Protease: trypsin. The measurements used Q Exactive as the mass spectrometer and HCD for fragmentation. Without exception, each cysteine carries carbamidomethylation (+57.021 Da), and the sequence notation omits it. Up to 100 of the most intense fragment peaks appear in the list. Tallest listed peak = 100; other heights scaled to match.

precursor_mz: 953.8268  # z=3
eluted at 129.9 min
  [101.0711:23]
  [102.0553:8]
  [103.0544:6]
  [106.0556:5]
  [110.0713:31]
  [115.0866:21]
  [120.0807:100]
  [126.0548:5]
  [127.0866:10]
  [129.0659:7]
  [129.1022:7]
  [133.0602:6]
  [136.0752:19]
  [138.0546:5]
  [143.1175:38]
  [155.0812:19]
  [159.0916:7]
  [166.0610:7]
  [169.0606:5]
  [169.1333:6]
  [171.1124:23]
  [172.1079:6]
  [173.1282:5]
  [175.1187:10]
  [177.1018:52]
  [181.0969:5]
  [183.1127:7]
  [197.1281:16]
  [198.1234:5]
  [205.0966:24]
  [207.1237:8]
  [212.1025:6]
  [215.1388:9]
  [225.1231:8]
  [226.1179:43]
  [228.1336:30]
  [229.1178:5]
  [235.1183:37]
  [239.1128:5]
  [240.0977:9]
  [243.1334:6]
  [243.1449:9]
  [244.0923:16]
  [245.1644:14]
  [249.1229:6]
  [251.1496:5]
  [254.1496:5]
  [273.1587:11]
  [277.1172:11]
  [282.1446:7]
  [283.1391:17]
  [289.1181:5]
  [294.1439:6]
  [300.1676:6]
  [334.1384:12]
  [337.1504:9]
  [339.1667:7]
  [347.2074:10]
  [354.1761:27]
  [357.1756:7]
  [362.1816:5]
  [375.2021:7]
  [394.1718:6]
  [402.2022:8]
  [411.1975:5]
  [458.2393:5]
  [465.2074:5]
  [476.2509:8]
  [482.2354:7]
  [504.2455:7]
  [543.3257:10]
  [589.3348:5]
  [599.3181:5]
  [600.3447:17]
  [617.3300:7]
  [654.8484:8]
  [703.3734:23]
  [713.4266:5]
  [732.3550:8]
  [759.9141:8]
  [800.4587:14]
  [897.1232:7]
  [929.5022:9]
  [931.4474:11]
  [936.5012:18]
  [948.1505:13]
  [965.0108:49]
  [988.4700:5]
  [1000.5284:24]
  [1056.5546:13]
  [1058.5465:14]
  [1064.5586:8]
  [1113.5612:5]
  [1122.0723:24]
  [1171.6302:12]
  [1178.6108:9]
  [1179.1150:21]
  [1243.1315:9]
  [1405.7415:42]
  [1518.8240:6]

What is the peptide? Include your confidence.
GLGFELDQAGPQQLPHLEESIGPGTLR
Match probability: 99%

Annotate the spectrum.
101.0711 [imm. Q] | 102.0553 [imm. E] | 110.0713 [imm. H] | 120.0807 [imm. F] | 127.0866 [internal GP-CO] | 129.0659 [internal AG] | 143.1175 [a(2)] | 155.0812 [internal GP] | 171.1124 [b(2)] | 175.1187 [y(1)] | 177.1018 [internal GF-CO] | 197.1281 [internal TL-H2O] | 198.1234 [internal PQ-CO] | 205.0966 [internal GF] | 207.1237 [internal PH-CO] | 212.1025 [internal GPG] | 215.1388 [internal TL] | 225.1231 [internal EL-H2O] | 226.1179 [internal PQ] | 228.1336 [b(3)] | 229.1178 [internal LD] | 235.1183 [internal PH] | 243.1334 [internal EL] | 244.0923 [internal DQ] | 249.1229 [internal FE-CO] | 251.1496 [internal HL] | 277.1172 [internal FE] | 283.1391 [internal GPQ] | 334.1384 [internal GFE] | 347.2074 [a(4)] | 354.1761 [internal PQQ] | 357.1756 [internal LDQ] | 375.2021 [b(4)] | 411.1975 [internal GPQQ] | 476.2509 [a(5)] | 504.2455 [b(5)] | 543.3257 [y(5)] | 589.3348 [a(6)] | 599.3181 [b(6)-H2O] | 600.3447 [y(6)] | 617.3300 [b(6)] | 654.8484 [y(12)²⁺] | 703.3734 [y(13)²⁺] | 713.4266 [y(7)] | 732.3550 [b(7)] | 759.9141 [y(14)²⁺] | 800.4587 [y(8)] | 897.1232 [y(25)³⁺] | 929.5022 [y(9)] | 931.4474 [b(9)] | 936.5012 [y(17)²⁺] | 948.1505 [prec-NH3³⁺] | 965.0108 [y(18)²⁺] | 988.4700 [b(10)] | 1000.5284 [y(19)²⁺] | 1058.5465 [y(10)] | 1064.5586 [y(20)²⁺] | 1113.5612 [y(21)-NH3²⁺] | 1122.0723 [y(21)²⁺] | 1171.6302 [y(11)] | 1178.6108 [y(22)²⁺] | 1179.1150 [y(22)²⁺+i] | 1243.1315 [y(23)²⁺] | 1405.7415 [y(13)] | 1518.8240 [y(14)]